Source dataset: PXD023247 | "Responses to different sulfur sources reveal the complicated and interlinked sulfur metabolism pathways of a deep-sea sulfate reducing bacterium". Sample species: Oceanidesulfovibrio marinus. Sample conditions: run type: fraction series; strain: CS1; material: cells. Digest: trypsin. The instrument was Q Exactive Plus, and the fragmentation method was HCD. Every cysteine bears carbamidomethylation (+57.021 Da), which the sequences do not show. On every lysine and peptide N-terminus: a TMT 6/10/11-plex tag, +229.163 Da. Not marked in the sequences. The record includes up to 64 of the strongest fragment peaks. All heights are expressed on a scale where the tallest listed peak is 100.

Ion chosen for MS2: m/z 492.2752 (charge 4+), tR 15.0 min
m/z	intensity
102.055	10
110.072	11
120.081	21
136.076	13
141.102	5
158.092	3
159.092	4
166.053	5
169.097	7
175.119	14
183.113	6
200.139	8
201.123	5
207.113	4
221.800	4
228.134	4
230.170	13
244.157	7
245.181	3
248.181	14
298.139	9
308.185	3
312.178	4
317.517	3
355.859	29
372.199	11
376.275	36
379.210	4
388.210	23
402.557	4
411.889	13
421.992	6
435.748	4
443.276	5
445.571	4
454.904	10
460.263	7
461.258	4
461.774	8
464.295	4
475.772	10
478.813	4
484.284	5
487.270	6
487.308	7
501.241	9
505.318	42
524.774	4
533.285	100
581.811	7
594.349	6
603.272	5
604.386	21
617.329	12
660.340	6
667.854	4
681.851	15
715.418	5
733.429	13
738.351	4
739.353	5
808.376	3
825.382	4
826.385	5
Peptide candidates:
* RLEQGHDPAEVEK	99%
Calculated mass: 1965.0685 Da
Precursor error: +1.6 ppm
Share of listed intensity explained: 63%
Measured neutral mass: 1965.072 Da
Order not fixed by the main ion series: R1-H6
Peak labels:
533.29 b7++
505.32 y2
376.28 y1
355.86 b7+++
388.21 b8+++
604.39 y3
681.85 b10++
733.43 y4
230.17 tag ion
411.89 b9+++
617.33 b9++
110.07 imm. H
102.06 imm. E
475.77 b6++
454.90 b10+++
298.14 int(PAE)
169.10 int(PA)
244.16 y2-H2O++
581.81 b8++
487.31 y2-H2O
141.10 int(PA-CO)
715.42 y4-H2O
524.77 b7-NH3++
317.52 b6+++